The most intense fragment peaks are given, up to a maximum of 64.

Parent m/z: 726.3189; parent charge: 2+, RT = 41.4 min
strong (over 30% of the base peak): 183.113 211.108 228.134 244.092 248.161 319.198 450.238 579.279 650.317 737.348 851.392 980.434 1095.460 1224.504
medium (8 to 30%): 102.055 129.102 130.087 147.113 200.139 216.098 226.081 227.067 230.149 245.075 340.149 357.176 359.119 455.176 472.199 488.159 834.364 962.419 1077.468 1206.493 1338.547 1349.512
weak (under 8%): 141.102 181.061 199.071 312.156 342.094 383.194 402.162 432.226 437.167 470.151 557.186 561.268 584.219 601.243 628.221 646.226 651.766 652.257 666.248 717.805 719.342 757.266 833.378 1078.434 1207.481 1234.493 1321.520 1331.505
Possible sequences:
  LNEDENSAEMATK: secure
Calculated mass: 1450.6246 Da
Intensity explained: 88%
From protein: Sialoadhesin (Siglec1, Q62230)
Location: 1671-1683
Protein's organism: Mus musculus
Assignments:
y1 +K: 147.11
y2 +T: 248.16
y3 +A: 319.20
y4 +M: 450.24
y5 +E: 579.28
y6 +A: 650.32
y7 +S: 737.35
y8 +N: 851.39
y9 +E: 980.43
y10 +D: 1095.46
y11 +E: 1224.50
y12 +N: 1338.55
b2 +LN: 228.13
b3 +E: 357.18
b4 +D: 472.20
b5 +E: 601.24
y1-H2O: 129.10
y1-NH3: 130.09
y2-H2O: 230.15
y4-H2O: 432.23
y5-H2O: 561.27
y7-H2O: 719.34
y8-H2O: 833.38
y8-NH3: 834.36
y9-H2O: 962.42
y10-NH3: 1078.43
y11-H2O: 1206.49
y11-NH3: 1207.48
y12-NH3: 1321.52
b2-NH3: 211.11
b3-NH3: 340.15
b4-NH3: 455.18
b5-NH3: 584.22
a2: 200.14
prec-NH3 2+: 717.81
internal NE-CO: 216.10
internal NE-H2O: 226.08
internal ED-H2O: 227.07
internal NE: 244.09
internal ED: 245.08
internal NED: 359.12
internal ENSA: 402.16
internal NEDE: 488.16
immonium E: 102.06

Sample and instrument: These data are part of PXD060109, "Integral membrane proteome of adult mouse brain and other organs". The sample was prepared from Mus musculus. Experimental condition: genotype: wild type; material: spleen; extract: integral membrane fraction (carbonate-extracted); time: adult. The digesting enzyme was trypsin.